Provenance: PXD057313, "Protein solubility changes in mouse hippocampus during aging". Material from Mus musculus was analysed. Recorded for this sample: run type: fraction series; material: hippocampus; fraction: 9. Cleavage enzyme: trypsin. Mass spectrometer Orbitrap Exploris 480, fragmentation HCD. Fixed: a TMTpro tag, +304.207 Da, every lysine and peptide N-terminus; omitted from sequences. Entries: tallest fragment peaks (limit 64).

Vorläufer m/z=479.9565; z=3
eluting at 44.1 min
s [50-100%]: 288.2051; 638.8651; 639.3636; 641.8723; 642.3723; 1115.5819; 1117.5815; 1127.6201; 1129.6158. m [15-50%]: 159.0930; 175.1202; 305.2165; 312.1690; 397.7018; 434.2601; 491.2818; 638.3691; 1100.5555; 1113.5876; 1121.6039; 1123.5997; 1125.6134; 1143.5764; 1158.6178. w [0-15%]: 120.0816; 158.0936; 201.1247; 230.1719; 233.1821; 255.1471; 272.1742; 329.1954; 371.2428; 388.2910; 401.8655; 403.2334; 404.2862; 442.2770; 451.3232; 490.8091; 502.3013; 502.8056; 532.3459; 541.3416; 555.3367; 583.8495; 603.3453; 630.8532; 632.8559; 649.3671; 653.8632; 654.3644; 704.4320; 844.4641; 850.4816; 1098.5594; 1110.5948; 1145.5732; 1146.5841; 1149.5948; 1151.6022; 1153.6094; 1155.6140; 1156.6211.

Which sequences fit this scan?
EGWKGPR 98%

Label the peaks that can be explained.
175.1202 y1, 305.2165 tag ion, 312.1690 y3-NH3, 434.2601 b1, 491.2818 b2, 159.0930 imm. W, 555.3367 b4 2+, 255.1471 y2-NH3, 502.8056 y6 2+, 583.8495 b5 2+, 158.0936 y1-NH3, 329.1954 y3, 272.1742 y2, 649.3671 a3

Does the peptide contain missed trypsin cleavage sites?
1 missed, following K4.

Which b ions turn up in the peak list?
b1, b2, b4 and b5.

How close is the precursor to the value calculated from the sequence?
Error +6.3 ppm vs. calculated m/z 479.9535.

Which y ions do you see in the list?
y1, y2, y3 and y6.